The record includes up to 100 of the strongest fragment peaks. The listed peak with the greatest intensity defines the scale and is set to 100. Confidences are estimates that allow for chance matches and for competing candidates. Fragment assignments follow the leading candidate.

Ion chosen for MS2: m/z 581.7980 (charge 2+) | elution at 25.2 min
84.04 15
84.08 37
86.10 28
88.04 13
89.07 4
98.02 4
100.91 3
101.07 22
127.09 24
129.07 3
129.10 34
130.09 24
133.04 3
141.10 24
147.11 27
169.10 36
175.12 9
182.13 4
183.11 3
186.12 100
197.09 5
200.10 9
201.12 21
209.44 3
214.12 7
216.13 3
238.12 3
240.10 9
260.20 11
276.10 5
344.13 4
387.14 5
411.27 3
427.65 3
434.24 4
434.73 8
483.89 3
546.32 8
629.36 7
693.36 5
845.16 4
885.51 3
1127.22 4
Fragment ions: y(1) +K 147.11; y(2) +L 260.20; y(5) +QSA 546.32; y(6) +M(+15.99) 693.36; b(2) +NV 214.12; y(1)-H2O 129.10; y(1)-NH3 130.09; y(6)-CH4SO 629.36; b(2)-NH3 197.09; a(2) 186.12; imm Q-NH3 84.04; imm K-NH3 84.08; imm L/I 86.10; imm Q 101.07
Match: NVQQM(+15.99)QSALK
Chance of being right: 0.99
Modified residues: oxidation on M5
Monoisotopic mass: 1161.5812 Da
Error: +0.2 ppm
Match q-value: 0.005
Species: Priestia megaterium
Residues the ladder does not order: N1-V2, Q6-A8

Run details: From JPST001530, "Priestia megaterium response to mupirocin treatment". The sample was prepared from Priestia megaterium NBRC 15308 = ATCC 14581. Proteomic analysis of Priestia megaterium cells on a Q Exactive mass spectrometer. The sample: strain: NBRC 15308 (ATCC 14581). Proteolysis was carried out with trypsin. Data acquired on Q Exactive.